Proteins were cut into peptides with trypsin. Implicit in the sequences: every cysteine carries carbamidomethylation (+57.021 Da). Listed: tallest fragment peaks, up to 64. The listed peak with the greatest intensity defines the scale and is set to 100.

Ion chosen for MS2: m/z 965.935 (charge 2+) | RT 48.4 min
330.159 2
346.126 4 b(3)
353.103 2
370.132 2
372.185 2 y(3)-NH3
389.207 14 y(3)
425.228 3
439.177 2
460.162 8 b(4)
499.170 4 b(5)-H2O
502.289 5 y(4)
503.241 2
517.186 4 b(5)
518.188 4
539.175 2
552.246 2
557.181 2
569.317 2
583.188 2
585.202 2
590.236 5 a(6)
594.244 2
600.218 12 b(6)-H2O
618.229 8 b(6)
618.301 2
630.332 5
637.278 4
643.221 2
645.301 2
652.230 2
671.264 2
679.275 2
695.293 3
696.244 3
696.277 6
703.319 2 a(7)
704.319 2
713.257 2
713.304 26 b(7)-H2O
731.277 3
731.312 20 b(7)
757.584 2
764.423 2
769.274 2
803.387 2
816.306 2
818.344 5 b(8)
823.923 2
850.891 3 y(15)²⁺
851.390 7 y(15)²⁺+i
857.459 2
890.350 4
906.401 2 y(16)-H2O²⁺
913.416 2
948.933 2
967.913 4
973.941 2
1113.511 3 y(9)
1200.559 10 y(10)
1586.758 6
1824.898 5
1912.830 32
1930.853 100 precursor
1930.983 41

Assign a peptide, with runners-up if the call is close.
#1 TEDNGTISFGDYELNQK (0.99)

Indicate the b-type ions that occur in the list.
b3, b4, b5, b6, b7 and b8.

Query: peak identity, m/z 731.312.
m/z 731.312 represents b(7), namely the first 7 residues (TEDNGTI), charge 1+.

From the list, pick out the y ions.
y3, y4, y9, y10 and y15.

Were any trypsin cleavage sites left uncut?
None.